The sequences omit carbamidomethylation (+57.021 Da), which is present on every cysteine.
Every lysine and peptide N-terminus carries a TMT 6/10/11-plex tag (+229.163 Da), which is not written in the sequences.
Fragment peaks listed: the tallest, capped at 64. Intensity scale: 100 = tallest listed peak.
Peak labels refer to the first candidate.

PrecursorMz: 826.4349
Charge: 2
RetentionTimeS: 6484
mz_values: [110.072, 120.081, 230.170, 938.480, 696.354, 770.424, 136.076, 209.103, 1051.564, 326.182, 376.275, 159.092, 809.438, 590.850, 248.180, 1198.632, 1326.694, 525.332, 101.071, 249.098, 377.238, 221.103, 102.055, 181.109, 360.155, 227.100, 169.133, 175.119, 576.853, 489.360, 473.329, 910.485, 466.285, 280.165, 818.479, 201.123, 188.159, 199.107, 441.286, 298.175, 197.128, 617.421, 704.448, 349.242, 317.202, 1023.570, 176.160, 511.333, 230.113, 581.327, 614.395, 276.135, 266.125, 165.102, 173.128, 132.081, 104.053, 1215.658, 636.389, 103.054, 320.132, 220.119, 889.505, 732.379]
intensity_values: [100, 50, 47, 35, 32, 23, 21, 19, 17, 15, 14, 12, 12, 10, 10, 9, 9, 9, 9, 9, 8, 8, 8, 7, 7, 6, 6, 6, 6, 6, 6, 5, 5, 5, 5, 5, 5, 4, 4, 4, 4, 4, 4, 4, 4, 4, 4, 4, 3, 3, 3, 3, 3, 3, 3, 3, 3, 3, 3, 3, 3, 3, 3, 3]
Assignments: 101.071 immonium Q | 102.055 immonium E | 110.072 immonium H | 120.081 immonium F | 181.109 int HA-CO | 209.103 int HA | 230.170 cleaved tag | 266.125 int QH | 276.135 int FQ | 326.182 y3+ | 349.242 a1+ | 377.238 b1+ | 581.327 b3+ | 696.354 b4+ | 732.379 b10++ | 809.438 b5+ | 910.485 a6+ | 938.480 b6+ | 1023.570 a7+ | 1051.564 b7+ | 1198.632 b8+ | 1326.694 b9+
Ranking: {"FGFDIELFQHAV": "high, 99%"}
Elemental formula: C77[13C]4H115N16[15N]O20; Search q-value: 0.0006; Neutral mass: 1650.855 Da; Order taken from the database: G2-F3, A11-V12

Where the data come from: Species of origin: Bos taurus. Conditions of this sample: material: serum. The proteins had been digested by trypsin. The mass spectrometer used for acquisition was Q Exactive.